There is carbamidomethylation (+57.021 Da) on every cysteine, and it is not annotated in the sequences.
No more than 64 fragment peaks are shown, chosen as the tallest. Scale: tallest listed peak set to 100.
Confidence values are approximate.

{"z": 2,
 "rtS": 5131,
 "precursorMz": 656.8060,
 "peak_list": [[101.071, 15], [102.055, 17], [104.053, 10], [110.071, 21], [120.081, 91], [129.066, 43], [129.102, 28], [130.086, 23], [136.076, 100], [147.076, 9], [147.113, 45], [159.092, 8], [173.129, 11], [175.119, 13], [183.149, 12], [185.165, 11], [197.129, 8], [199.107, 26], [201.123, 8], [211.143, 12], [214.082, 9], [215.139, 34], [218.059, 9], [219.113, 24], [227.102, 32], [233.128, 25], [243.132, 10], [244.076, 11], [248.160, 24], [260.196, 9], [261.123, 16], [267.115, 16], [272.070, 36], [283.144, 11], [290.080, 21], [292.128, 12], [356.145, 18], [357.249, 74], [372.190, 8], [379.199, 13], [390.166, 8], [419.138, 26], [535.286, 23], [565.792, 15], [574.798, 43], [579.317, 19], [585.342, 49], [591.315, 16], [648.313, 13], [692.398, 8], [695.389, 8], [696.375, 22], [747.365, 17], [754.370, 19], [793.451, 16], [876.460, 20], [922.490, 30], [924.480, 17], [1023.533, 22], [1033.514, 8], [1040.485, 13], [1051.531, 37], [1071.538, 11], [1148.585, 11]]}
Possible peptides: {"ECFYQPMPLK": "high, 99%"}
Mass error: -1.3 ppm
Backbone bonds with an ion: 6 of 9
Interpreted peaks: 147.113: y1, 260.196: y2, 357.249: y3, 585.342: y5, 876.460: y7, 1023.533: y8, 290.080: b2, 129.102: y1-H2O, 130.086: y1-NH3, 696.375: y6-NH3, 272.070: b2-H2O, 419.138: b3-H2O, 102.055: a1, 183.149: internal PL-CO, 211.143: internal PL, 292.128: internal YQ, 101.071: immonium Q, 104.053: immonium M, 120.081: immonium F, 136.076: immonium Y

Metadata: The sample was sourced from Homo sapiens. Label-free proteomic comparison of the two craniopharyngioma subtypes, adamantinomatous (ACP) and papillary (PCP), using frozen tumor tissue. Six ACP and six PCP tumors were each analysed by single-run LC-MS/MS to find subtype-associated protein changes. Conditions of this sample: material: tumor tissue; clinical group: adamantinomatous craniopharyngioma. The digest was prepared with trypsin. Fragmentation by HCD; spectra measured on Q Exactive Plus.